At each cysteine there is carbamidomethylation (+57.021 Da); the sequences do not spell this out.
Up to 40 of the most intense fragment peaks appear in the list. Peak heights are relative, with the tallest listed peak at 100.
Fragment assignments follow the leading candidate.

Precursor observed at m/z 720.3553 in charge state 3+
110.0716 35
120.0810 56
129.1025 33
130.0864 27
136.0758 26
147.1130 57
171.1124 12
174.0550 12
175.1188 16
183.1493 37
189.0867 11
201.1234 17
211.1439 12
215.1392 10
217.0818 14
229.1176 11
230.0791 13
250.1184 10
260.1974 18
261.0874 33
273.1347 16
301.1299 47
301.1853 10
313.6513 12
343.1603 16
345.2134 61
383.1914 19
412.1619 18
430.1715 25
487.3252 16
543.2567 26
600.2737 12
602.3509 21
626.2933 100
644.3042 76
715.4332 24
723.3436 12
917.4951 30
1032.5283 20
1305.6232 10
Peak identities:
- 147.1130: y1 +K
- 260.1974: y2 +L
- 487.3252: y4 +NL
- 602.3509: y5 +D
- 715.4332: y6 +I
- 917.4951: y8 +SD
- 1032.5283: y9 +D
- 1305.6232: y12 +GDT
- 301.1299: b2 +HY
- 430.1715: b3 +E
- 543.2567: b4 +L
- 644.3042: b5 +T
- 129.1025: y1-H2O
- 130.0864: y1-NH3
- 412.1619: b3-H2O
- 626.2933: b5-H2O
- 313.6513: b5-H2O²⁺
- 723.3436: b6-H2O
- 273.1347: a2
- 171.1124: IG internal
- 183.1493: PI-CO internal
- 189.0867: DT-CO internal
- 201.1234: DI-CO internal
- 211.1439: PI internal
- 215.1392: LT internal
- 217.0818: DT internal
- 229.1176: DI internal
- 230.0791: DN internal
- 343.1603: IDN internal
- 383.1914: PIGD internal
- 110.0716: immonium H
- 136.0758: immonium Y
Rank 1: HYELTPIGDTDSDIDNLLK
Confidence in the match: almost certain
Calculated monoisotopic mass: 2158.0430 Da
Precursor mass error: +0.5 ppm
Observed mass: 2158.044 Da
Residues the ladder does not order: H1-Y2, P6-I7, G8-T10, S12-D13, N16-L17

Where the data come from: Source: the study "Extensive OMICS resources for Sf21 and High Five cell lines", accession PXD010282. The study's record names Spodoptera frugiperda and Trichoplusia ni. Recorded for this sample: strain: Sf21; material: cells; extract: tryptic peptides, high pH reversed-phase prefractionated; method: MaxQuant Andromeda peak list, HCD FTMS. Proteins were cut into peptides with trypsin. The software merged each recognised isotope cluster into one peak at charge 1.